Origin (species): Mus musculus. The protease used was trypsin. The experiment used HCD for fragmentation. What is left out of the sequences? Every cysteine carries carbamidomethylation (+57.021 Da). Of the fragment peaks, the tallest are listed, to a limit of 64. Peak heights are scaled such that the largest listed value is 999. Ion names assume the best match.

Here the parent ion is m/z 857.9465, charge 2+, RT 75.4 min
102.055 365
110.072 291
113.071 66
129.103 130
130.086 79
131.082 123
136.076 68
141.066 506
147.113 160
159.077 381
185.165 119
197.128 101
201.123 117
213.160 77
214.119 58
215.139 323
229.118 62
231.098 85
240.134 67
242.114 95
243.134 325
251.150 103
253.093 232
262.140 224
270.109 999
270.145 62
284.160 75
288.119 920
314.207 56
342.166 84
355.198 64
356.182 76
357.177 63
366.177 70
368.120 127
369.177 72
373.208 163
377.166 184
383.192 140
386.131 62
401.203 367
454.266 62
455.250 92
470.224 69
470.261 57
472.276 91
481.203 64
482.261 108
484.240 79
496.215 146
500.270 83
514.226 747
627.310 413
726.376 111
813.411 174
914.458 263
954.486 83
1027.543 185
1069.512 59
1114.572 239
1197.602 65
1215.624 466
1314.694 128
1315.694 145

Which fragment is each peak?
imm(E) 102.055, imm(H) 110.072, y1-H2O 129.103, y1-NH3 130.086, a2 131.082, b2-H2O 141.066, y1 147.113, b2 159.077, internal LV-CO 185.165, internal LT-H2O 197.128, internal VT 201.123, internal LV 213.160, internal LT 215.139, internal TE 231.098, internal EL 243.134, internal LH 251.150, internal HD 253.093, y2 262.140, b3-H2O 270.109, b3 288.119, internal LVT 314.207, internal LHD 366.177, internal HDD 368.120, a4 373.208, y3 377.166, b4-H2O 383.192, b4 401.203, a5 472.276, internal LHDD 481.203, b5-H2O 482.261, y4-H2O 496.215, b5 500.270, y4 514.226, y5 627.310, y6 726.376, y7 813.411, y8 914.458, y9 1027.543, y10 1114.572, y11-H2O 1197.602, y11 1215.624, y12 1314.694, y12+i 1315.694

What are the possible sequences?
#1 GTELVTSLTSVLHDDK (prob. 99%)